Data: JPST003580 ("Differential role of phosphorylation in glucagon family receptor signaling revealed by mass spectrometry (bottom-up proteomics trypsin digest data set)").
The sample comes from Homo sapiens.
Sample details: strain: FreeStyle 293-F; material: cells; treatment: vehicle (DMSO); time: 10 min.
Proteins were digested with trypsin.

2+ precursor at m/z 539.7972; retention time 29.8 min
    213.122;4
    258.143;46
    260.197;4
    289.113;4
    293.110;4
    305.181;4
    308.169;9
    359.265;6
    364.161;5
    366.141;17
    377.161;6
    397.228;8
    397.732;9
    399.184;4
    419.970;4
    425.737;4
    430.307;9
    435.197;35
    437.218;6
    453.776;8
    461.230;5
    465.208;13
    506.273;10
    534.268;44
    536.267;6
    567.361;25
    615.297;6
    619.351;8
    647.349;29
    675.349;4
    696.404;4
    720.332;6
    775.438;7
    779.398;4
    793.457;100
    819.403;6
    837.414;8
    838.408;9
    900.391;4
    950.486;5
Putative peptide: (cam)-DLPEHAVLK
Chance of being right: 0.65
Not ruled out: D(cam)LPEHAVLK [0.25]
The peaks do not settle the modification site.
From protein: Heterogeneous nuclear ribonucleoprotein U (HNRNPU, Q00839)
Position in protein: 627-635
Marked peaks, assuming the first:
    213.122;4 = n/a
    258.143;46 = a2
    260.197;4 = y2
    289.113;4 = n/a
    293.110;4 = n/a
    305.181;4 = n/a
    308.169;9 = internal-HAV
    359.265;6 = y3
    364.161;5 = internal-PEH
    366.141;17 = n/a
    377.161;6 = n/a
    397.228;8 = y7 2+
    397.732;9 = n/a
    399.184;4 = n/a
    419.970;4 = n/a
    425.737;4 = n/a
    430.307;9 = y4
    435.197;35 = internal-PEHA
    437.218;6 = internal-EHAV
    453.776;8 = y8 2+
    461.230;5 = n/a
    465.208;13 = n/a
    506.273;10 = n/a
    534.268;44 = internal-PEHAV
    536.267;6 = n/a
    567.361;25 = y5
    615.297;6 = n/a
    619.351;8 = n/a
    647.349;29 = internal-PEHAVL
    675.349;4 = n/a
    696.404;4 = y6
    720.332;6 = b6
    775.438;7 = y7-H2O
    779.398;4 = n/a
    793.457;100 = y7
    819.403;6 = b7
    837.414;8 = n/a
    838.408;9 = n/a
    900.391;4 = n/a
    950.486;5 = n/a